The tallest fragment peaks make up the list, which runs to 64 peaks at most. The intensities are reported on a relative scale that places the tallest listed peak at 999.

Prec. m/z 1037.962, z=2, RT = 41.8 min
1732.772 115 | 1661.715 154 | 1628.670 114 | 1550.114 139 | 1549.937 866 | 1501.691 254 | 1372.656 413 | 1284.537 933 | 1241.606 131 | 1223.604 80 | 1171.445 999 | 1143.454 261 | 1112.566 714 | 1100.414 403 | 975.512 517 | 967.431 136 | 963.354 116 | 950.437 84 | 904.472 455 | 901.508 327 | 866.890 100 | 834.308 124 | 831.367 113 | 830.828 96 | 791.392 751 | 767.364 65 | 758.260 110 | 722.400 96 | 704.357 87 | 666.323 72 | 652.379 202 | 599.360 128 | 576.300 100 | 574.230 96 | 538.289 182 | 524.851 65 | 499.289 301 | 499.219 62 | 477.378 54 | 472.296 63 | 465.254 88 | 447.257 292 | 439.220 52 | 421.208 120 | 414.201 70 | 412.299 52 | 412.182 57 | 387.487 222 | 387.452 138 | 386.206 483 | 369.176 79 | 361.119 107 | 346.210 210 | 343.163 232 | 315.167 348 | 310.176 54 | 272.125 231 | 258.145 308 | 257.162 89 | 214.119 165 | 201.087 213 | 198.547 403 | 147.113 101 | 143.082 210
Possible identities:
1) AAAEAC[Carbamidomethyl]EMEHAISQETAQK: 0.99
Modifications: carbamidomethylation on C6 | Chemical formula: C83H135N25O33S2 | Theoretical neutral mass: 2073.9096 Da | Explained intensity: 70%
Peaks accounted for: y1 (147.113) | y3 (346.210) | y4 (447.257) | y5 (576.300) | y6 (704.357) | y7 (791.392) | y8 (904.472) | y9 (975.512) | y10 (1112.566) | y11 (1241.606) | y12 (1372.656) | y13 (1501.691) | y14 (1661.715) | y14++ (831.367) | y15 (1732.772) | y15++ (866.890) | b2 (143.082) | b3 (214.119) | b4 (343.163) | b5 (414.201) | b6 (574.230) | b8 (834.308) | b9 (963.354) | b10 (1100.414) | b11 (1171.445) | b12 (1284.537) | b15 (1628.670) | y2-H2O (257.162) | y2-NH3 (258.145) | y11-H2O (1223.604) | a4 (315.167) | a5 (386.206) | a11 (1143.454) | int AE (201.087) | int AAE (272.125) | int EAC[Carbamidomethyl] (361.119)

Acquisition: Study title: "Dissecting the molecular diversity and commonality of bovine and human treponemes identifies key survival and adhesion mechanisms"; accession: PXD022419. Sample conditions: organism: Treponema phagedenis; material: cell pellet. The proteins underwent trypsin digestion. Recorded on Q Exactive.